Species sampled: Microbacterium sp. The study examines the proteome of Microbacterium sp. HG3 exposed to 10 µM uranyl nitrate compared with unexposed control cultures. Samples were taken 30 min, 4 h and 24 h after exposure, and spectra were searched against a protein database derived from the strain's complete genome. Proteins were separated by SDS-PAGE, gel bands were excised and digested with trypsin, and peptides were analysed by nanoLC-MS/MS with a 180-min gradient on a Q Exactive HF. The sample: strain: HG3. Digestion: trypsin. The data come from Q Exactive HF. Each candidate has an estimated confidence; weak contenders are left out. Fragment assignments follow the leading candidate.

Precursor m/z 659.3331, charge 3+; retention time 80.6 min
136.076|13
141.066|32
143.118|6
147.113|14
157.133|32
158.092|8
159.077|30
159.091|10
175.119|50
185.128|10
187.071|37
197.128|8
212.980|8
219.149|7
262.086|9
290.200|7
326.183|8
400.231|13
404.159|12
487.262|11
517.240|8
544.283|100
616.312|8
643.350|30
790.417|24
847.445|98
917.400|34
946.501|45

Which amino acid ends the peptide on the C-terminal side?
The residue is arginine (R).

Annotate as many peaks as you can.
175.119 [y1+ +R], 400.231 [y4+ +GPA], 487.262 [y5+ +S], 544.283 [y6+ +G], 643.350 [y7+ +V], 790.417 [y8+ +F], 847.445 [y9+ +G], 946.501 [y10+ +V], 262.086 [b2+ +M[+15.9949]N], 404.159 [b4+ +AA], 517.240 [b5+ +L], 616.312 [b6+ +V], 917.400 [b9+ +DGE], 158.092 [y1-NH3+], 326.183 [y3-NH3+], 157.133 [internal AL-CO], 159.077 [internal GE-CO], 185.128 [internal AL], 187.071 [internal GE]

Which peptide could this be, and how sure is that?
M[+15.9949]NAALVDGEIVGFVGSGPAR
How sure: firm
Other possibilities: none close

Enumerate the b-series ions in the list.
b2, b4, b5, b6 and b9.

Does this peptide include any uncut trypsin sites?
There are none.